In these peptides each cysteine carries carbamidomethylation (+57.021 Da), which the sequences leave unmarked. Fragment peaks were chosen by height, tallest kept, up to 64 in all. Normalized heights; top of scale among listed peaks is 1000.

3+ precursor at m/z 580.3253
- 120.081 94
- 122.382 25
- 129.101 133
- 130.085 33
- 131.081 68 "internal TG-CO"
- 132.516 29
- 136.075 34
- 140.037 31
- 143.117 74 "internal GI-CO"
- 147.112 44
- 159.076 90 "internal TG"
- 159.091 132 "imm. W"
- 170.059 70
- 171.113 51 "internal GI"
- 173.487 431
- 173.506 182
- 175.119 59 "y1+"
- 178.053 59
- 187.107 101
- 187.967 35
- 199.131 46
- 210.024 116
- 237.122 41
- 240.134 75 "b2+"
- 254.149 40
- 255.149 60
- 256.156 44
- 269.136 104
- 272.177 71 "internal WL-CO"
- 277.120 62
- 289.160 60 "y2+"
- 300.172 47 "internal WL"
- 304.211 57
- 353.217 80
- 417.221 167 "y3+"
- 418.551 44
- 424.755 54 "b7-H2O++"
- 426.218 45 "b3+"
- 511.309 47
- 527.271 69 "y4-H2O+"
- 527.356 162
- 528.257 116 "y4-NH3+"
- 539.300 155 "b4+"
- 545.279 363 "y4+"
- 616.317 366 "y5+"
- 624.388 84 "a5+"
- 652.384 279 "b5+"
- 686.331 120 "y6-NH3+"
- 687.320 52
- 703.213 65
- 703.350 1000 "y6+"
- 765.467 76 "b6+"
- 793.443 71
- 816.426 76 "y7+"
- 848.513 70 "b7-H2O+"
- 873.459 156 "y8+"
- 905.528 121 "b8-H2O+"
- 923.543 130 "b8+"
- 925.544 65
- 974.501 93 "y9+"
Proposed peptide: [Gln->pyro-Glu]-QKWLLLTGISAQQNR
How sure: 0.99
Chemical formula: C78H127N23O22 | Error: +0.8 ppm | Matched intensity: 63% | Bonds covered: 13 of 14

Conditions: The specimen is from Mus musculus. Peptides were produced with trypsin as the protease. MS2 spectra: HCD, acquired on Orbitrap Fusion Lumos.